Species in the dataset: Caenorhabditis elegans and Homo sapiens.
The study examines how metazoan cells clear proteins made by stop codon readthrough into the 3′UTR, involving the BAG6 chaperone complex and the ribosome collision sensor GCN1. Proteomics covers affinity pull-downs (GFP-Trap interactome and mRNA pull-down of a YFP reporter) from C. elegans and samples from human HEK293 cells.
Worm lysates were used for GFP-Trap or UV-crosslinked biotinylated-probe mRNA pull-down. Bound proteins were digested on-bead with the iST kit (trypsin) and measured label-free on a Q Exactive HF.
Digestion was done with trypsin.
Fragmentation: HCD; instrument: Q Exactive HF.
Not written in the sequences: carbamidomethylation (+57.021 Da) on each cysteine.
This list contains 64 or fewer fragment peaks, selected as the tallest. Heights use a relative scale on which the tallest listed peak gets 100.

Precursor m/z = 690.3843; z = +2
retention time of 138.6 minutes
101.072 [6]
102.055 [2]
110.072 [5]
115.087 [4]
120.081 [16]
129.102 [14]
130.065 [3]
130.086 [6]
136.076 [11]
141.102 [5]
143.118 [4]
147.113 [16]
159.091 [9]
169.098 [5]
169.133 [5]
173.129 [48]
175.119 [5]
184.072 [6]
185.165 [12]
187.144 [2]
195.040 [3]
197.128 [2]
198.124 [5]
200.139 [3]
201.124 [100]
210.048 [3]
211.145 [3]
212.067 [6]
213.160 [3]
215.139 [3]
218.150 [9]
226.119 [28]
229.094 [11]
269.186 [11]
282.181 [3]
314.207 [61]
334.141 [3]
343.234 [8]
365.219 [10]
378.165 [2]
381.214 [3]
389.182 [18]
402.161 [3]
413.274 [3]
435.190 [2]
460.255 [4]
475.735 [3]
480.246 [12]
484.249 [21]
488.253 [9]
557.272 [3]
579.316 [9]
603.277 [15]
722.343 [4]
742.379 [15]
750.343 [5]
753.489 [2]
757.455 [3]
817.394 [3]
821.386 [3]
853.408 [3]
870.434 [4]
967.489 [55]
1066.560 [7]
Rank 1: SLIVPQYVDFAK, secure
Elemental formula: C66H102N14O18; Calculated monoisotopic mass: 1378.7497 Da; Precursor mass error: +3.2 ppm; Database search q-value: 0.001; Neutral mass: 1378.754 Da; Cleavage: one end was not made by the enzyme; Residues whose order the peaks leave open: S1-L2
Peak identities: {"b(2)": 201.124, "b(3)": 314.207, "y(8)": 967.489, "a(2)": 173.129, "internal PQ": 226.119, "y(8)^2+": 484.249, "internal PQY": 389.182, "immonium F": 120.081, "y(1)": 147.113, "internal PQYVD": 603.277, "y(6)": 742.379, "y(1)-H2O": 129.102, "internal IV-CO": 185.165, "y(4)": 480.246, "immonium Y": 136.076, "y(3)": 365.219, "y(5)": 579.316, "y(2)": 218.150, "internal VPQY": 488.253, "y(9)": 1066.560, "y(1)-NH3": 130.086, "immonium Q": 101.072, "internal PQYVDF": 750.343, "internal VP-CO": 169.133, "internal PQ-CO": 198.124, "y(7)": 870.434, "y(7)-NH3": 853.408, "b(4)": 413.274, "internal IV": 213.160, "internal DFA": 334.141, "y(2)-H2O": 200.139, "y(8)-NH3^2+": 475.735, "internal VP": 197.128, "internal YVD": 378.165}